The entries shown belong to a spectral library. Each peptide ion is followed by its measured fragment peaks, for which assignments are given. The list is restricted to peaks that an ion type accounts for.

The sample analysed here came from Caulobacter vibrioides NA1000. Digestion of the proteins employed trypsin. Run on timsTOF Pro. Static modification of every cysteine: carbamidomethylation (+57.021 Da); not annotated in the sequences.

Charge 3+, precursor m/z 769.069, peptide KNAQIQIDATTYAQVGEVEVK
242.150 : 7 [internal QI]
375.223 : 13 [y3]
427.232 : 8 [internal NAQI]
474.300 : 10 [y4]
491.765 : 8 [b9 2+]
533.287 : 9 [b10-H2O 2+]
555.321 : 19 [b5]
561.287 : 14 [y10 2+]
583.815 : 11 [b11-H2O 2+]
584.314 : 22 [b11-NH3 2+]
603.338 : 16 [y5]
660.356 : 100 [y6]
759.427 : 46 [y7]
796.474 : 15 [b7]
869.469 : 29 [y8-H2O]
887.487 : 31 [y8]
958.525 : 30 [y9]
982.530 : 9 [b9]
1121.583 : 8 [y10]
1122.580 : 9 [y10 13C]
1166.624 : 14 [b11-H2O]
1184.629 : 9 [b11]
1329.676 : 41 [b12-H2O]
1418.724 : 40 [b13]
1645.868 : 42 [b15]
1685.825 : 14 [b16-NH3]
2305.208 : 28 [p]
Est. probability: 99%

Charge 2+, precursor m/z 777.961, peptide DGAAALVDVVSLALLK
216.097 : 4 [a3]
244.091 : 33 [b3]
256.165 : 4 [internal AAL]
260.196 : 3 [y2]
271.138 : 5 [internal GAAA]
297.118 : 7 [b4-H2O]
315.129 : 43 [b4]
328.185 : 3 [internal LVD]
358.172 : 16 [a5]
368.157 : 12 [b5-H2O]
371.230 : 3 [internal VSLA]
373.281 : 9 [y3]
385.245 : 3 [internal SLAL]
386.167 : 80 [b5]
399.221 : 5 [internal ALVD]
444.318 : 16 [y4]
471.257 : 17 [a6]
481.243 : 8 [b6-H2O]
499.251 : 54 [b6]
557.402 : 11 [y5]
598.321 : 17 [b7]
644.435 : 30 [y6]
713.344 : 10 [b8]
743.502 : 38 [y7]
812.414 : 7 [b9]
842.572 : 22 [y8]
911.483 : 4 [b10]
957.598 : 100 [y9]
1056.667 : 93 [y10]
1169.750 : 41 [y11]
1240.787 : 21 [y12]
1311.820 : 7 [y13]
Est. probability: 99%

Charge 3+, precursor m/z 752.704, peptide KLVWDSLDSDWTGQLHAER
405.717 : 16 [y7 2+]
499.337 : 8 [a4]
512.260 : 37 [y4]
527.340 : 7 [b4]
608.324 : 7 [y5-NH3]
625.335 : 6 [y5]
743.853 : 4 [b13-NH3 2+]
810.420 : 26 [y7]
911.464 : 7 [y8]
958.437 : 10 [y16 2+]
1159.577 : 17 [b10]
2014.930 : 35 [y17]
2128.012 : 16 [y18]
2256.115 : 100 [p]
Est. probability: 99%